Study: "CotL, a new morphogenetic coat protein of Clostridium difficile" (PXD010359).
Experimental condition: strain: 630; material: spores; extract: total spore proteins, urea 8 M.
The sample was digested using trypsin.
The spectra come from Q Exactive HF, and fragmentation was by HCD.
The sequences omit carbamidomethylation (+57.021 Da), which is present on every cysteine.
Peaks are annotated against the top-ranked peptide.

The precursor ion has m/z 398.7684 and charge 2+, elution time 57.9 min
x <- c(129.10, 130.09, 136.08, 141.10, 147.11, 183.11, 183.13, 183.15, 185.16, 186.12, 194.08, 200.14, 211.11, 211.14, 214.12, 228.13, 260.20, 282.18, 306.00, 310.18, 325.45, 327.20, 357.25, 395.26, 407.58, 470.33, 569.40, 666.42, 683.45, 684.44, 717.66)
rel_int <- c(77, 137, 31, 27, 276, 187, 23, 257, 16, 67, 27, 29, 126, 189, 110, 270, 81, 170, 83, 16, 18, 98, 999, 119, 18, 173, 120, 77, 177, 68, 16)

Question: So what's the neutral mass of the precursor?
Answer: 795.522 Da [(m/z − 1.00728) × 2].

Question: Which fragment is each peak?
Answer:
ion	m/z
y1 +K	147.11
y2 +I	260.20
y3 +P	357.25
y4 +I	470.33
y5 +V	569.40
y6 +N	683.45
b2 +LN	228.13
b3 +V	327.20
y1-18	129.10
y1-17	130.09
y6-17	666.42
b2-17	211.11
b3-17	310.18
a2	200.14
internal-IP-28	183.15
internal-NV-28	186.12
internal-IP	211.14
internal-NV	214.12

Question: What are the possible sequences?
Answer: LNVIPIK 98%

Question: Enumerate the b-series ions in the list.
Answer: b2 and b3.

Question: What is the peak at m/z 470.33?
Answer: The ion y4 gives the peak at m/z 470.33; it corresponds to the last 4 residues (IPIK), charge 1+.